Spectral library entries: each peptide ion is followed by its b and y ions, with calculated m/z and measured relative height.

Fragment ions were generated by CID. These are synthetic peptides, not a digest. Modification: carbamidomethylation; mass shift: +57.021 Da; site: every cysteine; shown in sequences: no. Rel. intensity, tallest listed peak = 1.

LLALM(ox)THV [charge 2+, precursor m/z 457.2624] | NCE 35
227.18 0.41 b2
298.21 0.11 b3
344.18 0.12 y6 2+
356.19 0.06 y3
398.72 0.10 b7 2+
400.72 0.10 y7 2+
411.30 0.03 b4
503.23 0.12 y4
558.33 0.02 b5
616.31 0.17 y5
687.35 1.00 y6
800.43 0.03 y7

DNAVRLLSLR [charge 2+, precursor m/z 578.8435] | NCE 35
175.12 0.03 y1
230.08 0.03 b2
301.11 0.03 b3
375.24 0.04 y3
428.79 0.01 y7 2+
464.31 0.03 y8 2+
488.32 0.03 y4
521.33 1.00 y9 2+
556.28 0.02 b5
601.40 0.06 y5
782.45 0.04 b7
869.48 0.03 b8
982.57 0.06 b9

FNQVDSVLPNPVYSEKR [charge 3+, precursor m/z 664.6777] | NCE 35
260.15 0.01 y4 2+
262.12 0.04 b2
390.18 0.05 b3
391.21 0.01 y6 2+
489.25 0.06 b4
496.76 0.04 y8 2+
545.29 1.00 y9 2+
601.83 0.17 y10 2+
604.27 0.03 b5
651.36 0.07 y11 2+
691.30 0.01 b6
694.88 0.08 y12 2+
752.39 0.29 y13 2+
781.42 0.02 y6
790.37 0.08 b7
801.93 0.09 y14 2+
865.96 0.20 y15 2+
903.46 0.16 b8
909.46 0.01 b16 2+
922.98 0.07 y16 2+
992.52 0.07 y8
1089.57 0.12 y9

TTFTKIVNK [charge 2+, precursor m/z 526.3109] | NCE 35
203.10 0.13 b2
261.16 0.12 y2
301.21 0.03 y5 2+
350.17 0.02 b3
351.73 0.02 y6 2+
360.22 0.08 y3
425.26 1.00 y7 2+
451.22 0.07 b4
453.26 0.02 b8 2+
473.31 0.19 y4
475.79 0.24 y8 2+
579.31 0.04 b5
601.40 0.17 y5
692.40 0.06 b6
702.45 0.30 y6
791.47 0.15 b7
849.52 0.47 y7
905.51 0.08 b8